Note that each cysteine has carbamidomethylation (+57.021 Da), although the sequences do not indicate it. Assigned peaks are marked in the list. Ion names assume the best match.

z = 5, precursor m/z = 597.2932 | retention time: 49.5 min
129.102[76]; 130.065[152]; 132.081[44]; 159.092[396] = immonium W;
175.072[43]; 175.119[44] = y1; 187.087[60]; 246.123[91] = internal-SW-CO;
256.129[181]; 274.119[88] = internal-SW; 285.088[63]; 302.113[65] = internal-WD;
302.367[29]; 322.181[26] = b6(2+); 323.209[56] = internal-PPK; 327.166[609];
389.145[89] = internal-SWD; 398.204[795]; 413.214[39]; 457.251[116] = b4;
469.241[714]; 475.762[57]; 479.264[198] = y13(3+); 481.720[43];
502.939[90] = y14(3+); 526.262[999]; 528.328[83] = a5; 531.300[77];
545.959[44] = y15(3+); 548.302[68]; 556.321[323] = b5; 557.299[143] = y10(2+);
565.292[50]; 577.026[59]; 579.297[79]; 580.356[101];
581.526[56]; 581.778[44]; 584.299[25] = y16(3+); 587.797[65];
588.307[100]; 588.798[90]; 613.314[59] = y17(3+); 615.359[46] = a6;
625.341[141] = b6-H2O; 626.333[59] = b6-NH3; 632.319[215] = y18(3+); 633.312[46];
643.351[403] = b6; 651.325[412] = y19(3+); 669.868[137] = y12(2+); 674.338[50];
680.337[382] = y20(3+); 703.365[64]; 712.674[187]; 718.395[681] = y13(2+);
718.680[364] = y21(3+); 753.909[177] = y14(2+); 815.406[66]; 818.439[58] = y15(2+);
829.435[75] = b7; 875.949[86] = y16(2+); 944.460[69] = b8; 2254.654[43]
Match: RQATVSWDSGGSDEAPPKPSRPGYPSPR (99%)
Formula: C128H196N40O43 | Calculated monoisotopic mass: 2981.4380 Da | Error: -2.8 ppm | Cleavages seen: 15 of 27 | From protein: Focal adhesion kinase 1 (PTK2, Q05397) | Location: 697-724 | Organism: Homo sapiens | Measured neutral mass: 2981.430 Da | Stretches of unproven order: R1-T4, P17-K18, P19-P27

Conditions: Biological source: Homo sapiens. Experimental condition: material: cultured breast cancer cells. Proteolysis: trypsin. The data were collected using HCD fragmentation.